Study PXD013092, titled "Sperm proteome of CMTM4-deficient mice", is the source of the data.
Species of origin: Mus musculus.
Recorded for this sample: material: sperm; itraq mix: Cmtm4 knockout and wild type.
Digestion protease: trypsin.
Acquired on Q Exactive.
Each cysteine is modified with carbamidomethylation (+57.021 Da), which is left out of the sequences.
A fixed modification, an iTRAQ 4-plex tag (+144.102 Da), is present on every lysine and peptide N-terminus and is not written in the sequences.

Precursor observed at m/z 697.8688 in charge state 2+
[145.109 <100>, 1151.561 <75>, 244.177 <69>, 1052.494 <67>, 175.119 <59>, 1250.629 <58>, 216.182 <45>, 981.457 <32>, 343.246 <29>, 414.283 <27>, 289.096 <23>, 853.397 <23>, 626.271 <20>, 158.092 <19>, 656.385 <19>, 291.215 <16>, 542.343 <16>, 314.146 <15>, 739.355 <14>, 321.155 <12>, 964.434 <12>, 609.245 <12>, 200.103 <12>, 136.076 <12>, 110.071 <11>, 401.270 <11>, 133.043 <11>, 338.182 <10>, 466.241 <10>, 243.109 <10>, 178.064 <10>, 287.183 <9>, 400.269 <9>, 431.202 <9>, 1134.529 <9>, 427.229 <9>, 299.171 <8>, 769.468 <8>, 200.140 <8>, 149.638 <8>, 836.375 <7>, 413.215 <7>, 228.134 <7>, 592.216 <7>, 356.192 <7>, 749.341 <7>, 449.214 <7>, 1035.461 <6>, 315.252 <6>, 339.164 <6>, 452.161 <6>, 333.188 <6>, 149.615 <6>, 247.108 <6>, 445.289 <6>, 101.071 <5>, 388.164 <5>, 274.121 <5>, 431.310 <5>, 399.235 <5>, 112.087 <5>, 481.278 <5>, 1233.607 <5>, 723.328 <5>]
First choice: VVAQNICQYR
How sure: 99%
Calculated monoisotopic mass: 1393.7258 Da; Mass error: -2.0 ppm; Intensity explained: 80%; Bond coverage: 9 of 9; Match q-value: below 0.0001; Species: Mus musculus; Observed mass: 1393.723 Da; Residues the ladder does not order: none
Peak assignments: y1 (175.119), y2 (338.182), y3 (466.241), y4 (626.271), y5 (739.355), y6 (853.397), y7 (981.457), y8 (1052.494), y9 (1151.561), b1 (244.177), b2 (343.246), b3 (414.283), b4 (542.343), b5 (656.385), b6 (769.468), y1-NH3 (158.092), y2-NH3 (321.155), y3-NH3 (449.214), y4-NH3 (609.245), y6-NH3 (836.375), y7-NH3 (964.434), y8-NH3 (1035.461), y9-NH3 (1134.529), a1 (216.182), a2 (315.252), int(AQ) (200.103), int(NI-CO) (200.140), int(NI) (228.134), int(QN) (243.109), int(IC) (274.121), int(CQ) (289.096), int(VAQ) (299.171), int(AQN) (314.146), int(QNI) (356.192), int(NIC) (388.164), int(VAQN) (413.215), int(AQNI) (427.229), int(CQY) (452.161), Imm-Q (101.071), Imm-R-NH3 (112.087), Imm-C(cam) (133.043), Imm-Y (136.076), whole tag (145.109)